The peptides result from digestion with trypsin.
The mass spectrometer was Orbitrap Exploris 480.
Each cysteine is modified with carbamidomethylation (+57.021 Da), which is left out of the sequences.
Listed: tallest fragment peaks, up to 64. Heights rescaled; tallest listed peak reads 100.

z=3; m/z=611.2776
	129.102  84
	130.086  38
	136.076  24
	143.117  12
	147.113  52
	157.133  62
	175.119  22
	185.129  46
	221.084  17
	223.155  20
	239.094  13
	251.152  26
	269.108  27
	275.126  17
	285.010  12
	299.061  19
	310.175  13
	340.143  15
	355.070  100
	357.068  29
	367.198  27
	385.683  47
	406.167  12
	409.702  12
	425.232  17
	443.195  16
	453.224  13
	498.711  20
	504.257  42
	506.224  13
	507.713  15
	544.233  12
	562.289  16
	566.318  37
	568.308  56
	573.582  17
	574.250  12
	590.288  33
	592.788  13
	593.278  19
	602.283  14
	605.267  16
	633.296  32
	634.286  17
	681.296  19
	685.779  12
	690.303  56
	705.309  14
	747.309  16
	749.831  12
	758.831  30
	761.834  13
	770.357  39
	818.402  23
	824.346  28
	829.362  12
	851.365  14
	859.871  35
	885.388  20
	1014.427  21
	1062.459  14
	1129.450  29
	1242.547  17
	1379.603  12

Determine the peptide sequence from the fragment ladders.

The precursor is at m/z 611.2776, its charge is 3+, and its neutral mass is 1830.811 Da.

The y series is read from the C-terminus and starts from water plus a proton (19.018):
y1 147.113: +128.095 = K
y2 310.175: +163.062 = Y
y3 367.198: +57.023 = G
y4 504.257: +137.059 = H
y5 633.296: +129.039 = E
y6 770.357: +137.061 = H
y7 885.388: +115.031 = perhaps D
y8 1014.427: +129.039 = E
y9 1129.450: +115.023 = D
y10 1242.547: +113.097 = L/I
y11 1379.603: +137.056 = H
Subtract the last y ion from the whole peptide (MH+): 452.22 = a stretch of undetermined residues

In the b series, reading runs from the N-terminus and begins at a proton (1.007):
b2 185.129: +184.122 = a gap that fits A + L/I (order open)
b4 453.224: +268.095 = a gap that fits H + M (order open)
b5 590.288: +137.064 = H
b7 818.402: +228.114 = a gap that fits D + L/I, or E + V (order open)
b9 1062.459: +244.057 = a gap that fits D + E (order open)

Result: [184.122 Da][268.095 Da]HLDE[115.031 Da]HEHGYK, incomplete where a mass is shown. I and L are not distinguished.

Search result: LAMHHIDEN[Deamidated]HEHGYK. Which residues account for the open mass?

- LA: calculated 184.121, observed 184.122
- MH: calculated 268.099, observed 268.095
- N[Deamidated]: calculated 115.027, observed 115.031
The whole peptide comes to 1830.811 Da, against 1830.811 measured.

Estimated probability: 99%
Peak annotations: 129.102 is y1-H2O, 130.086 is y1-NH3, 136.076 is immonium Y, 147.113 is y1, 157.133 is a2, 185.129 is b2, 223.155 is int(HI-CO), 251.152 is int(HI), 269.108 is int(MH), 275.126 is int(HH), 310.175 is y2, 340.143 is int(AMH), 367.198 is y3, 385.683 is y6 2+, 406.167 is int(MHH), 409.702 is b7 2+, 425.232 is a4, 443.195 is y7 2+, 453.224 is b4, 498.711 is y8-H2O 2+, 504.257 is y4, 506.224 is y12 3+, 507.713 is y8 2+, 562.289 is a5, 573.582 is y14 3+, 590.288 is b5, 605.267 is parent-H2O 3+, 633.296 is y5, 681.296 is y11-H2O 2+, 690.303 is y11 2+, 749.831 is y12-H2O 2+, 758.831 is y12 2+, 761.834 is b13 2+, 770.357 is y6, 818.402 is b7, 824.346 is y13 2+, 851.365 is y14-NH3 2+, 859.871 is y14 2+, 885.388 is y7, 1014.427 is y8, 1062.459 is b9, 1129.450 is y9, 1242.547 is y10, 1379.603 is y11